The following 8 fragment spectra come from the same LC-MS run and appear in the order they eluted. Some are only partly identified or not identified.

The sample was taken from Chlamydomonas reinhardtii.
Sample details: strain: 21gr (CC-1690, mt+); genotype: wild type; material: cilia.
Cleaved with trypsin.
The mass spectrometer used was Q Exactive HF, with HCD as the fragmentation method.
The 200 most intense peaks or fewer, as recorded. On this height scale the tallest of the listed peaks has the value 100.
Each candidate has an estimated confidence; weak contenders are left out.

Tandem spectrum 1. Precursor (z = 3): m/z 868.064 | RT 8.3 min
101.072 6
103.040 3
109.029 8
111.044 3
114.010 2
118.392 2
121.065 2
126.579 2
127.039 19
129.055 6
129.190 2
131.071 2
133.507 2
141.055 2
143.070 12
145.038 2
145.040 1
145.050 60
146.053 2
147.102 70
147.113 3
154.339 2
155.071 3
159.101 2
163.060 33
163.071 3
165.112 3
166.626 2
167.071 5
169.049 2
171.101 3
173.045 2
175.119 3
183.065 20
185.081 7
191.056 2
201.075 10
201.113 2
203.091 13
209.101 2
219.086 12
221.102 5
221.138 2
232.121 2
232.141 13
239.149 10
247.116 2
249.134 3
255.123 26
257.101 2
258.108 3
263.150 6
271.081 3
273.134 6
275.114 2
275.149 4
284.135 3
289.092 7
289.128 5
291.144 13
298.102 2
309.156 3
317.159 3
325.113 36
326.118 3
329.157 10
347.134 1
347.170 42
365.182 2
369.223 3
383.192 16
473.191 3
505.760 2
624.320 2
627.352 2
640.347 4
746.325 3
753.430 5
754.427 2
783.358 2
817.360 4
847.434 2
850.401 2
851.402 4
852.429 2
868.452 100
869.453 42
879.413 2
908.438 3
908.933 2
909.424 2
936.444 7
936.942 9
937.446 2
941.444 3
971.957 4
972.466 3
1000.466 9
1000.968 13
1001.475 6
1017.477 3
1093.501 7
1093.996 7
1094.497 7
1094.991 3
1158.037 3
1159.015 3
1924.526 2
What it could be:
1. ASQEGEGAGGGGASRPGSATVAGGGGGGGDGR isolated at M+1 (0.90)
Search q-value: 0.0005
Interpreted peaks: 101.072 immonium Q, 175.119 y1+, 232.141 y2+, 329.157 y3-H2O+, 347.170 y3+, 473.191 b5+, 746.325 y10+, 817.360 y11+, 879.413 y22++, 936.444 y24++, 936.942 y24++ isotope, 937.446 y24++ 2nd isotope, 971.957 y25++, 972.466 y25++ isotope, 1000.466 y26++, 1000.968 y26++ isotope, 1001.475 y26++ 2nd isotope, 1017.477 y13+, 1093.501 y28++, 1093.996 y28++ isotope, 1094.497 y28++ 2nd isotope, 1094.991 y28++ 3rd isotope, 1158.037 y29++

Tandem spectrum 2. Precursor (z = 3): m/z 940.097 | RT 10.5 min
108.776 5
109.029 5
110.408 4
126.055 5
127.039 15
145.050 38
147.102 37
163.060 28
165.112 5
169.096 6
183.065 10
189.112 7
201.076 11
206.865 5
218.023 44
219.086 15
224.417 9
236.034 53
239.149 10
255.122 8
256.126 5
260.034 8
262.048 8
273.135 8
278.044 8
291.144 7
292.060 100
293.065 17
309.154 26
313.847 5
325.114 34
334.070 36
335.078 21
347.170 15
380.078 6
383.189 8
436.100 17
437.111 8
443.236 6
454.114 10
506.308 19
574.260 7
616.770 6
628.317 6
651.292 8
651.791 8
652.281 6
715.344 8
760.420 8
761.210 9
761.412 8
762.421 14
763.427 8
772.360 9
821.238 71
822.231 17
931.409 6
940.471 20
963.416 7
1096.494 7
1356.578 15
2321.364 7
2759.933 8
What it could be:
1. APSPAGSHAAN(deam)GGAATAAGGGGGGGGQGSGGAGPNR isolated at M+1 (0.60)
Interpreted peaks: 169.096 b2+, 443.236 y4+, 574.260 b14++, 628.317 y7+, 651.292 b16-H2O++, 651.791 b16-H2O++ isotope, 715.344 y8+, 772.360 y9+, 1356.578 y18+

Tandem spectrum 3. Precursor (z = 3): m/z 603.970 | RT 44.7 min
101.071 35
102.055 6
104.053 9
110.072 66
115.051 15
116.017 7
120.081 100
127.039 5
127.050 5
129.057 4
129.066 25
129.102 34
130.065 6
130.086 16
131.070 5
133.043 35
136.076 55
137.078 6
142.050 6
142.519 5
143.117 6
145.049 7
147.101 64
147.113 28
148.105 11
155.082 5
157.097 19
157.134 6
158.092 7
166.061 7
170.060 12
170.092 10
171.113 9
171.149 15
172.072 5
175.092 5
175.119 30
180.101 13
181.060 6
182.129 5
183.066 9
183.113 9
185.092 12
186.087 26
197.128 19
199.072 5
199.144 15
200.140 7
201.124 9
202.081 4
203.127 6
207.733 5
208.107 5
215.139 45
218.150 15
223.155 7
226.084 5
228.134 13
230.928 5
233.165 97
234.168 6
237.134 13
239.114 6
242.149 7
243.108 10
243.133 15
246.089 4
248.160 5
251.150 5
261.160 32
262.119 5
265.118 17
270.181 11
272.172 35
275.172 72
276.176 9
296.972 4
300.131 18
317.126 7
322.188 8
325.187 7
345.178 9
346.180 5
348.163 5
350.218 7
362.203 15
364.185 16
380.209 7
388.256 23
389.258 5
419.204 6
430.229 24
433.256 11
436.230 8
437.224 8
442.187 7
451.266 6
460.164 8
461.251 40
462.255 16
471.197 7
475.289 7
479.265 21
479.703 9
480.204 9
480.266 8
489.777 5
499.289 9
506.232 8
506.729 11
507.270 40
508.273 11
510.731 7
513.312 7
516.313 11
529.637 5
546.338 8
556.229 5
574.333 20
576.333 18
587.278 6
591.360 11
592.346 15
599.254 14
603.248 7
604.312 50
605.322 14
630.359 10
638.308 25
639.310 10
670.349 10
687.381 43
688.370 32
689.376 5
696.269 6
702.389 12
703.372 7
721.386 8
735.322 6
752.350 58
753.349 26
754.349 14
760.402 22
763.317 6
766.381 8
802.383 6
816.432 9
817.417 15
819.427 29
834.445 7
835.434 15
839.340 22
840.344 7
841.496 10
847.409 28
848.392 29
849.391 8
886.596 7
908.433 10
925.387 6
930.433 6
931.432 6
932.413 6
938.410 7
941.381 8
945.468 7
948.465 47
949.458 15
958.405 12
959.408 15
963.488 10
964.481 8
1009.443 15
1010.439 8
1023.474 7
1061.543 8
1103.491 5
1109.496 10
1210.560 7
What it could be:
1. EIVHIQ(deam)GGQC(cam)GNQIGAK (0.70)
2. EIVHIQGGQ(deam)C(cam)GNQIGAK (0.25)
Localization is not certain.
Interpreted peaks, taking the likeliest candidate: 101.071 immonium Q, 102.055 a1+, 110.072 immonium H, 129.102 y1-H2O+, 130.086 y1-NH3+, 133.043 immonium C(cam), 147.113 y1+, 200.140 y2-H2O+, 201.124 y2-NH3+, 215.139 a2+, 218.150 y2+, 242.149 int(IGA), 243.108 int(GGQ), 243.133 b2+, 275.172 y3+, 276.176 y3+ isotope, 300.131 int(GNQ), 350.218 int(IVH), 388.256 y4+, 389.258 y4+ isotope, 451.266 a4+, 460.164 int(QC(cam)GN), 461.251 b4-H2O+, 462.255 b4-H2O+ isotope, 479.265 b4+, 480.266 b4+ isotope, 499.289 y5-NH3+, 516.313 y5+, 574.333 b5-H2O+, 592.346 b5+, 630.359 y6+, 670.349 y7-NH3+, 687.381 y7+, 703.372 b6-H2O+, 721.386 b6+, 760.402 b7-H2O+, 817.417 b8-H2O+, 835.434 b8+, 847.409 y8+, 945.468 b9-H2O+, 963.488 b9+

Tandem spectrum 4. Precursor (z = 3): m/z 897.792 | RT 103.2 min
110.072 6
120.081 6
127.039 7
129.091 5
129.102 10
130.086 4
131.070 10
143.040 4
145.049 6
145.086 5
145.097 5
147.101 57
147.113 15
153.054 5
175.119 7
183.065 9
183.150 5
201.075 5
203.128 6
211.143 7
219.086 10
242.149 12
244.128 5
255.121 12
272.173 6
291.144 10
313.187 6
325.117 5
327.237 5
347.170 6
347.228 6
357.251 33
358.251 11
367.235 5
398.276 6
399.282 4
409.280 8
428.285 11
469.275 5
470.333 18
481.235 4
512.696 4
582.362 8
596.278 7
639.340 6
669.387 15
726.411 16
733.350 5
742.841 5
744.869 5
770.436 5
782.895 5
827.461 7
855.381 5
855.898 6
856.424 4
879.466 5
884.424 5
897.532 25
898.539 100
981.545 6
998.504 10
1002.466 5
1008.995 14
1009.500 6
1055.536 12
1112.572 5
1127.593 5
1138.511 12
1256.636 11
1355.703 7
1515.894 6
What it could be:
1. LAGLAGVSPSAGPASGGGGGGGGGGGTGPGSAPLK isolated at M+1 (0.90)
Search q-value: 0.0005
Interpreted peaks: 129.102 y1-H2O+, 130.086 y1-NH3+, 147.113 y1+, 242.149 b3+, 244.128 int(GVS), 313.187 int(AGLA), 357.251 y3+, 358.251 y3+ isotope, 428.285 y4+, 582.362 b7+, 669.387 b8+, 726.411 y8+, 827.461 y9+, 981.545 b12+, 1002.466 y27-H2O++, 1055.536 y13+, 1112.572 y14+

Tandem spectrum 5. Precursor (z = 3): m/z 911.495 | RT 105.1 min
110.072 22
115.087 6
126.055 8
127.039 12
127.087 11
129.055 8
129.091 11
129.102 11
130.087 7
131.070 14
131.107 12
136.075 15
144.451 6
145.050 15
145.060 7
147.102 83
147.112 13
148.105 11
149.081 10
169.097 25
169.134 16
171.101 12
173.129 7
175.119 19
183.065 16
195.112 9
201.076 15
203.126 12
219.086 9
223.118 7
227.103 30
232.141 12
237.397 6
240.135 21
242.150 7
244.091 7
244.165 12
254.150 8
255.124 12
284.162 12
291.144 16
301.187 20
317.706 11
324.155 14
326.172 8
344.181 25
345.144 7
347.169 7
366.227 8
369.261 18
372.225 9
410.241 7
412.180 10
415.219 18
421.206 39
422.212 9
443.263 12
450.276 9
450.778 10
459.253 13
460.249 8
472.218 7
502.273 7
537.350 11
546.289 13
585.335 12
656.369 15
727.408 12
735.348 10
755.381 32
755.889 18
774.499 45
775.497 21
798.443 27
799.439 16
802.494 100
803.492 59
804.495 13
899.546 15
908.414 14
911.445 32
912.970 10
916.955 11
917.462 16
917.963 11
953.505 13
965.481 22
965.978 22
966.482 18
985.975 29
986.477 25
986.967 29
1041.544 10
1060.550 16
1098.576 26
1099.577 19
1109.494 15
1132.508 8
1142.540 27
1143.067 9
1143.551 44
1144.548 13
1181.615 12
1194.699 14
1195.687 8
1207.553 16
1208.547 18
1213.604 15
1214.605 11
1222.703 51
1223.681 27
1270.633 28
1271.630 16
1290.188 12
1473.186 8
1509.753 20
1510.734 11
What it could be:
1. IVRPAPPAPPPEPAAGN(deam)GGSVAAAAAAAGPK isolated at M+1 (0.90)
Interpreted peaks: 129.102 y1-H2O+, 130.087 y1-NH3+, 147.112 y1+, 240.135 int(PAA), 242.150 int(VAA), 244.091 int(AGN(deam)), 244.165 y2+, 284.162 y3-NH3+, 301.187 y3+, 317.706 b6++, 324.155 int(PPE), 366.227 b7++, 369.261 b3+, 372.225 y4+, 412.180 int(PAAGN(deam)), 421.206 int(PPPE), 422.212 int(PPPE) isotope, 443.263 y5+, 450.276 b9++, 450.778 b9++ isotope, 537.350 b5+, 585.335 y7+, 656.369 y8+, 727.408 y9+, 755.381 y19++, 755.889 y19++ isotope, 774.499 a8+, 775.497 a8+ isotope, 798.443 y10+, 799.439 y10+ isotope, 802.494 b8+, 803.492 b8+ isotope, 804.495 b8+ 2nd isotope, 899.546 b9+, 916.955 y22++, 917.462 y22++ isotope, 917.963 y22++ 2nd isotope, 965.481 y23++, 965.978 y23++ isotope, 966.482 y23++ 2nd isotope, 1098.576 y14+, 1099.577 y14+ isotope, 1194.699 a12+, 1213.604 y15+, 1214.605 y15+ isotope, 1222.703 b12+, 1270.633 y16+, 1271.630 y16+ isotope, 1509.753 y19+

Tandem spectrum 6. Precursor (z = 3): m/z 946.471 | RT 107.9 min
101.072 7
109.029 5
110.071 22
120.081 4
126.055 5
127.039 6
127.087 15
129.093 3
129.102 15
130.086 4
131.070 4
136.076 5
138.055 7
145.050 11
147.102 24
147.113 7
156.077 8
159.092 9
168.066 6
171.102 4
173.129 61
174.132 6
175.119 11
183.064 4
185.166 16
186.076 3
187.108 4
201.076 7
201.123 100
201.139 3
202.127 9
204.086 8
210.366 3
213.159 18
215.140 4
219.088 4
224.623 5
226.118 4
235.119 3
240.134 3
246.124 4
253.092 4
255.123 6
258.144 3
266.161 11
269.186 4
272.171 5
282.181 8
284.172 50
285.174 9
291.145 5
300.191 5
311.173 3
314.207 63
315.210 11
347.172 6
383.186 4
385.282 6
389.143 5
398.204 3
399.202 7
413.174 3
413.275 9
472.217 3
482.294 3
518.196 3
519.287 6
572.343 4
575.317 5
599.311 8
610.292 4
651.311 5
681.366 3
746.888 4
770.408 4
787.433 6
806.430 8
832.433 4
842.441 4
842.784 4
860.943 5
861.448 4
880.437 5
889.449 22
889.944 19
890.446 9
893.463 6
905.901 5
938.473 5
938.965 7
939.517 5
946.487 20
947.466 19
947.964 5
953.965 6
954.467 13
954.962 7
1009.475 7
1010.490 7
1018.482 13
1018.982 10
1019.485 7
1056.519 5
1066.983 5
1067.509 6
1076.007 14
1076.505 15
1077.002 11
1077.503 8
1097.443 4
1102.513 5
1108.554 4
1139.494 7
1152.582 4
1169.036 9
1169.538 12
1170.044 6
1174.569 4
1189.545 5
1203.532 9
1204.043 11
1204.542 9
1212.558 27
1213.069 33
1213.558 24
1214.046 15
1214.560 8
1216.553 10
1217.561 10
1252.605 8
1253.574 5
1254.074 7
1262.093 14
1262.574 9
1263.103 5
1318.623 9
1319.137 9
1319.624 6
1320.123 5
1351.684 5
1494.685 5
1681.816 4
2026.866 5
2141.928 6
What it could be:
1. TVLVSWDEEGGGGGGGGRPEGVALSIDHK isolated at M+1 (0.99)
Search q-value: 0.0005
Interpreted peaks: 110.071 immonium H, 129.102 y1-H2O+, 130.086 y1-NH3+, 147.113 y1+, 159.092 immonium W, 173.129 a2+, 174.132 a2+ isotope, 185.166 int(VL-CO), 187.108 int(VS), 201.123 b2+, 202.127 b2+ isotope, 213.159 int(VL), 253.092 int(DH), 266.161 y2-H2O+, 282.181 int(LVS-H2O), 284.172 y2+, 285.174 y2+ isotope, 300.191 int(LVS), 314.207 b3+, 315.210 b3+ isotope, 385.282 a4+, 389.143 int(SWD), 399.202 y3+, 413.275 b4+, 482.294 b5-H2O+, 599.311 y5+, 681.366 y13-NH3++, 746.888 y15++, 832.433 y18++, 860.943 y19++, 861.448 y19++ isotope, 880.437 y20-H2O++, 889.449 y20++, 889.944 y20++ isotope, 890.446 y20++ 2nd isotope, 939.517 y9+, 953.965 y21++, 954.467 y21++ isotope, 954.962 y21++ 2nd isotope, 1009.475 y22-H2O++, 1018.482 y22++, 1018.982 y22++ isotope, 1019.485 y22++ 2nd isotope, 1066.983 y23-H2O++, 1067.509 y23-NH3++, 1076.007 y23++, 1076.505 y23++ isotope, 1077.002 y23++ 2nd isotope, 1077.503 y23++ 3rd isotope, 1169.036 y24++, 1169.538 y24++ isotope, 1170.044 y24++ 2nd isotope, 1203.532 y25-H2O++, 1204.043 y25-H2O++ isotope, 1204.542 y25-H2O++ 2nd isotope, 1212.558 y25++, 1213.069 y25++ isotope, 1253.574 y26-NH3++, 1254.074 y26-NH3++ isotope, 1262.093 y26++, 1318.623 y27++

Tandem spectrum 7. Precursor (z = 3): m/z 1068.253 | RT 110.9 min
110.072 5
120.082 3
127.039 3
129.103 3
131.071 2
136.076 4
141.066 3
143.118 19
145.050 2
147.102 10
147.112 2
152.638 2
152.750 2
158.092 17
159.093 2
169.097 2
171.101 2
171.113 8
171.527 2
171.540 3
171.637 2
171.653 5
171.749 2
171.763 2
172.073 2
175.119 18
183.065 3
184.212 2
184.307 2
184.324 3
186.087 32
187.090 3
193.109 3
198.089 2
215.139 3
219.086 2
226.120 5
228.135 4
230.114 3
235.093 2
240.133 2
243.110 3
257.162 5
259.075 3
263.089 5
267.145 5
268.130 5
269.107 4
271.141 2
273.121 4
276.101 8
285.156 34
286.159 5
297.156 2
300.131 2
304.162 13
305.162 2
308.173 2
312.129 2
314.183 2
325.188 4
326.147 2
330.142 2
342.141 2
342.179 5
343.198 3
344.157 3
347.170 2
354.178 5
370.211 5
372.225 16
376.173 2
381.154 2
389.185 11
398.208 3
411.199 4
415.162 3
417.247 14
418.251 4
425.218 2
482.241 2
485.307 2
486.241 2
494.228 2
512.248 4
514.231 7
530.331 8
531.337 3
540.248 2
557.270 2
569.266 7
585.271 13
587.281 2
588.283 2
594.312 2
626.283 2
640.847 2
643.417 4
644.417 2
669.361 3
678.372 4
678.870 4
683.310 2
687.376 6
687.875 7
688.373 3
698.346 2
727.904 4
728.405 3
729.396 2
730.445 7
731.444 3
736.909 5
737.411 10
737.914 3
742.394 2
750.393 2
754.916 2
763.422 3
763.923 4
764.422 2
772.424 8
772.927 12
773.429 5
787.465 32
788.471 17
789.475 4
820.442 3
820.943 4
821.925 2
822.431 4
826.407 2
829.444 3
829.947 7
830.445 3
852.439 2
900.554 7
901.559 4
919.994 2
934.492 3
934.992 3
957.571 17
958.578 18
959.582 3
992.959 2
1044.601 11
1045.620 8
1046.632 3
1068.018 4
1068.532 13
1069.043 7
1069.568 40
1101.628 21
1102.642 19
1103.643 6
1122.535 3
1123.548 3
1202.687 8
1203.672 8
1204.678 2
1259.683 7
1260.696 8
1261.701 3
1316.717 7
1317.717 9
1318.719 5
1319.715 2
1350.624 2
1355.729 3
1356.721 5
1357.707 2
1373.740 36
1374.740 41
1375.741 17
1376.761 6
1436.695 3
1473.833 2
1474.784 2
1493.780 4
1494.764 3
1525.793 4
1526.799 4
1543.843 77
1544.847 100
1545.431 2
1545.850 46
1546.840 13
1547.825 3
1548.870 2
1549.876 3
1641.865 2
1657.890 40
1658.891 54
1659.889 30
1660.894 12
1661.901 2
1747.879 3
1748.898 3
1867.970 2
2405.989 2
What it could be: unknown

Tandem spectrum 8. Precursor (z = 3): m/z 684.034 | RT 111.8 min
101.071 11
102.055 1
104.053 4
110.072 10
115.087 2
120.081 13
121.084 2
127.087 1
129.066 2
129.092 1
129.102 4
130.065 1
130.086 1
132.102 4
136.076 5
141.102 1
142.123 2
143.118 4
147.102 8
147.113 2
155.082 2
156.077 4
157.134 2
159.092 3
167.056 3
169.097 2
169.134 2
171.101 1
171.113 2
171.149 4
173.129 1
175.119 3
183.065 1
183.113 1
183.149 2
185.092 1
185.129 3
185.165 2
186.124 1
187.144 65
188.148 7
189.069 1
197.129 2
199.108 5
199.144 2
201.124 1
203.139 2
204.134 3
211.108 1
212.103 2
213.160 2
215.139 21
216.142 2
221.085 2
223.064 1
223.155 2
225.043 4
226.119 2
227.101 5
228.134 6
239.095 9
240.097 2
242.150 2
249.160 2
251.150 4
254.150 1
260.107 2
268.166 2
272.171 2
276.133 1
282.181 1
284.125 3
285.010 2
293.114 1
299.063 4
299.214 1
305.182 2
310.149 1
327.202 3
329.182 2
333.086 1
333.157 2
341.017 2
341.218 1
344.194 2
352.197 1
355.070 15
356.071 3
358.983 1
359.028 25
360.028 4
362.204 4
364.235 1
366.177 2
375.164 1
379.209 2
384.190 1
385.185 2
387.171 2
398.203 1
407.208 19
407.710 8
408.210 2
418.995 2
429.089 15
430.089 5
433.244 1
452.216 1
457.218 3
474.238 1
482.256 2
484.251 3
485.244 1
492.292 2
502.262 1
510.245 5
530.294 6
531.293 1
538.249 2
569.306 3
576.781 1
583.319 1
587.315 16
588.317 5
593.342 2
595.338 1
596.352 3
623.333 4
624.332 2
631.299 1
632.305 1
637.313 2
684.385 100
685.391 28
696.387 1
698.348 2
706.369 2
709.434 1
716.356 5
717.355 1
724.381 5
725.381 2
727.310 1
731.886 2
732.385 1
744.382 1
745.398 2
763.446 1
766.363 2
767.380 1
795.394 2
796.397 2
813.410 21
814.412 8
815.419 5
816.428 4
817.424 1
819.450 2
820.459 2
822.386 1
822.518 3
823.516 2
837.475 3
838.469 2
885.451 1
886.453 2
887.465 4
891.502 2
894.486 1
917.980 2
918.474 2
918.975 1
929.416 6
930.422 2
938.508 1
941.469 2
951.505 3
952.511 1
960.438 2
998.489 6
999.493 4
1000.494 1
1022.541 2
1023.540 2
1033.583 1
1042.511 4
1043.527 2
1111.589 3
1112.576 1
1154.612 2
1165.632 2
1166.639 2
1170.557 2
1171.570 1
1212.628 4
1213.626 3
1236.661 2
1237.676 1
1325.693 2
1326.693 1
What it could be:
1. TLMGAIHLTLGGAPEGPAGTGK isolated at M+1 (0.99)
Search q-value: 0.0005
Interpreted peaks: 101.071 int(GA-CO), 102.055 immonium E, 104.053 immonium M, 110.072 immonium H, 127.087 int(GP-CO), 129.066 int(GA), 129.102 y1-H2O+, 130.086 y1-NH3+, 141.102 int(AP-CO), 143.118 int(LG-CO), 147.113 y1+, 155.082 int(GP), 157.134 int(AI-CO), 169.097 int(AP), 171.113 int(LG), 185.129 int(AI), 186.124 y2-H2O+, 187.144 a2+, 188.148 a2+ isotope, 189.069 int(MG), 197.129 b2-H2O+, 199.108 int(PE-CO), 204.134 y2+, 215.139 b2+, 216.142 b2+ isotope, 223.155 int(IH-CO), 226.119 int(GAP), 227.101 int(PE), 228.134 int(LGG), 242.150 int(GAI), 251.150 int(IH), 260.107 int(MGA), 284.125 int(PEG), 305.182 y3+, 329.182 int(TLGG), 344.194 y4-H2O+, 352.197 int(HLT), 362.204 y4+, 364.235 int(IHL), 379.209 int(GAIH), 384.190 int(PAGTG), 385.185 b4-H2O+, 398.203 y9-H2O++, 407.208 y9++, 407.710 y9++ isotope, 408.210 y9++ 2nd isotope, 433.244 y5+, 452.216 int(PEGPA), 474.238 b5+, 530.294 y6+, 531.293 y6+ isotope, 569.306 b6-H2O+, 583.319 b12++, 696.387 a7+, 698.348 y8-H2O+, 706.369 b7-H2O+, 716.356 y8+, 717.355 y8+ isotope, 724.381 b7+, 725.381 b7+ isotope, 731.886 b15++, 732.385 b15++ isotope, 795.394 y9-H2O+, 796.397 y9-H2O+ isotope, 813.410 y9+, 814.412 y9+ isotope, 815.419 y9+ 2nd isotope, 816.428 y9+ 3rd isotope, 819.450 b8-H2O+, 820.459 b8-H2O+ isotope, 917.980 y20++, 918.474 y20++ isotope, 918.975 y20++ 2nd isotope, 938.508 b9+, 941.469 y11+, 998.489 y12+, 999.493 y12+ isotope, 1000.494 y12+ 2nd isotope, 1033.583 b10-H2O+, 1165.632 b12+, 1166.639 b12+ isotope, 1212.628 y14+, 1213.626 y14+ isotope, 1325.693 y15+, 1326.693 y15+ isotope